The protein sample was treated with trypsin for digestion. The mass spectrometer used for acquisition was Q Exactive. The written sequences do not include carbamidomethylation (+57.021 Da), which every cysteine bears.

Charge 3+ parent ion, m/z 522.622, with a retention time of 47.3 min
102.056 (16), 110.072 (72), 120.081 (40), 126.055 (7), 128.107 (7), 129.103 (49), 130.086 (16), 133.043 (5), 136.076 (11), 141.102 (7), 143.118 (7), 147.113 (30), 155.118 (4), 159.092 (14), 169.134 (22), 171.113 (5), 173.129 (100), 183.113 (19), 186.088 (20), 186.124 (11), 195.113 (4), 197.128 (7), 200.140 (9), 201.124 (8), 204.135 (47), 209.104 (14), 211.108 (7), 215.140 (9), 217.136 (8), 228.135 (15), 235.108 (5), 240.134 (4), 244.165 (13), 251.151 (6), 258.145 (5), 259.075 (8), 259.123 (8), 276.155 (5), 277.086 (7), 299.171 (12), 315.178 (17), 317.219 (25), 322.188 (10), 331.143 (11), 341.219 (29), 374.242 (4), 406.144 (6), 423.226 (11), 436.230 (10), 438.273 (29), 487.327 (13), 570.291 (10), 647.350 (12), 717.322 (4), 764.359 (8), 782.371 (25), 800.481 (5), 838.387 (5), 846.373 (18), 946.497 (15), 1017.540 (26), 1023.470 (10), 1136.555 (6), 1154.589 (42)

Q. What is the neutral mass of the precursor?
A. By the relation M = (m/z − 1.00728) × 3, M is 1564.844 Da.

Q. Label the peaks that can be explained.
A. y1 at 147.113 | y2 at 204.135 | y3 at 317.219 | y5 at 487.327 | y5^2 at 244.165 | y6 at 647.350 | y9 at 946.497 | y10 at 1017.540 | y11 at 1154.589 | b2 at 228.135 | b3 at 299.171 | b11 at 1136.555 | y1-H2O at 129.103 | y1-NH3 at 130.086 | y2-H2O at 186.124 | b2-NH3 at 211.108 | a2 at 200.140 | internal AIH at 322.188 | internal CGL at 331.143 | internal GLLG at 341.219 | internal NAIH at 436.230 | immonium E at 102.056 | immonium H at 110.072 | immonium C(cam) at 133.043

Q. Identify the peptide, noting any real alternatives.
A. INAIHAGLECGLLGK - high, 99%

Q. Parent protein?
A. Cytosol non-specific dipeptidase (TPE_1481, S6A3Z7, Treponema pedis), residues 422 to 436.

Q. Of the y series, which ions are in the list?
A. y1, y2, y3, y5, y6, y9, y10 and y11.

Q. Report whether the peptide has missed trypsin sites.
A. Missed sites: 0.

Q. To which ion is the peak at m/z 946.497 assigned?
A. The ion y9 accounts for m/z 946.497: the last 9 residues (GLECGLLGK), charge 1+.